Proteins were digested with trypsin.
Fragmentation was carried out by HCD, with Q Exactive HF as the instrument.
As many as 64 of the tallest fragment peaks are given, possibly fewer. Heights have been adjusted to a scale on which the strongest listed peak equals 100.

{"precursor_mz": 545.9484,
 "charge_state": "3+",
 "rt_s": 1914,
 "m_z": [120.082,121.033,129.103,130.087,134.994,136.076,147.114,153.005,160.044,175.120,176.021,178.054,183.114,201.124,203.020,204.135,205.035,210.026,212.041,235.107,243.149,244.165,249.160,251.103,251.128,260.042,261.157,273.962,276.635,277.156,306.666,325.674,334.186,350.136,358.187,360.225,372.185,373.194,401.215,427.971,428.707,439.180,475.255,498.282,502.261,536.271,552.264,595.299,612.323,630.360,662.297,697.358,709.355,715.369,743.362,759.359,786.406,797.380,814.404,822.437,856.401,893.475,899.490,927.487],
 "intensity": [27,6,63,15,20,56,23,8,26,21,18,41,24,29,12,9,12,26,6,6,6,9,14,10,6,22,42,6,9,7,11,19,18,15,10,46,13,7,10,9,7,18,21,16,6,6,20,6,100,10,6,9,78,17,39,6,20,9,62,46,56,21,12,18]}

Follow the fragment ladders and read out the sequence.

Neutral mass 1634.823 Da (precursor m/z 545.9484, 3+).

Starting from water plus a proton (19.018), the y series reads from the C-terminus:
y1 147.114: +128.096 = K
y2 204.135: +57.021 = G
y3 261.157: +57.022 = G
y4 360.225: +99.068 = V
y5 475.255: +115.030 = D
y7 709.355: +234.100 = possibly A + Y, or F + S, or H + P (order not shown)
y8 822.437: +113.082 = L/I
y9 893.475: +71.038 = A
From the final y ion to the full peptide (MH+): 742.36 = a stretch of undetermined residues

We read the b series from the N-terminus, starting from a proton (1.007):
b? 498.282: +497.275 = a stretch of undetermined residues
b? 612.323: +114.041 = N
b? 743.362: +131.039 = M
b? 814.404: +71.042 = A
b? 927.487: +113.083 = L/I

Combined: <497.275>NMAL<234.100>DVGGK. These steps give only the mass of each gap. Each L may be isoleucine.

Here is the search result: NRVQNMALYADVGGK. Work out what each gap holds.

497.275 = NRVQ (calculated 497.271)
234.100 = YA (calculated 234.100)
Total: 1634.820 Da calculated, 1634.823 Da from the precursor.

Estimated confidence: secure
Peak assignments:
y1-H2O: 129.10
y1-NH3: 130.09
imm(Y): 136.08
y1: 147.11
y2: 204.14
int. YA: 235.11
int. LY-CO: 249.16
y3: 261.16
int. LY: 277.16
b5^2+: 306.67
int. YAD: 350.14
y4: 360.23
b6^2+: 372.19
y5: 475.26
b4: 498.28
b5-NH3: 595.30
b5: 612.32
y7: 709.36
a6: 715.37
b6: 743.36
a7: 786.41
b7-NH3: 797.38
b7: 814.40
y8: 822.44
y9: 893.48
a8: 899.49
b8: 927.49